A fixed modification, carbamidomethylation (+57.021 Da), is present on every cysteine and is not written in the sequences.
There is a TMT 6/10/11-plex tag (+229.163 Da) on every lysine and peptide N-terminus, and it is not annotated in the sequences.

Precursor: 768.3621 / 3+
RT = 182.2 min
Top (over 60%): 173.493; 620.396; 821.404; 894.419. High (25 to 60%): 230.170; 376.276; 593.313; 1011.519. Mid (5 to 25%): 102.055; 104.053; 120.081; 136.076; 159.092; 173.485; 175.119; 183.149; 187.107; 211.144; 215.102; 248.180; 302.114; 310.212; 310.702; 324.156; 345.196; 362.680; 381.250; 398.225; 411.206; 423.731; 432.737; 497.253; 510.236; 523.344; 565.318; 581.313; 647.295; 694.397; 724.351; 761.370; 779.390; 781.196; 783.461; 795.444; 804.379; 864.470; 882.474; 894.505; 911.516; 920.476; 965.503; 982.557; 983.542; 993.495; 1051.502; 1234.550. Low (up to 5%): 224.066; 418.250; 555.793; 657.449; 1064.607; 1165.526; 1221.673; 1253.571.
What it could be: {"DTFWDVDGSMVPPEWHR": 0.99}
Modified residues: only the fixed ones | Share of listed intensity explained: 43% | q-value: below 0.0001 | Measured neutral mass: 2302.064 Da | Order not shown by the fragments: T2-F3, D7-G8, S9-M10, P13-H16
Identified fragments:
mz,ion
175.12,y1
724.35,y5
362.68,y5^2
821.40,y6
411.21,y6^2
920.48,y7
345.20,b1
593.31,b3
779.39,b4
894.42,b5
993.50,b6
1165.53,b8
804.38,y6-NH3
1234.55,b9-H2O
418.25,a2
565.32,a3
324.16,PPE internal
510.24,PPEW internal
647.30,PPEWH internal
102.06,Imm-E
104.05,Imm-M
120.08,Imm-F
159.09,Imm-W
230.17,cleaved tag
Looks chimeric with: STYLTSEPIVAQYPFK (3+, m/z 768.09): y1 376.28, y2 523.34, b3 581.31, y3 620.40, b4 694.40, y4 783.46, b5 795.44, b6 882.47, y5 911.52, y6 982.56, b7 1011.52

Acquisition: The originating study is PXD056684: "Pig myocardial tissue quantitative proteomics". Sample species: Sus scrofa domesticus. Experimental condition: strain: Large White; material: myocardial tissue. The protease used was trypsin. Tandem mass spectra were obtained on Orbitrap Fusion by means of HCD fragmentation.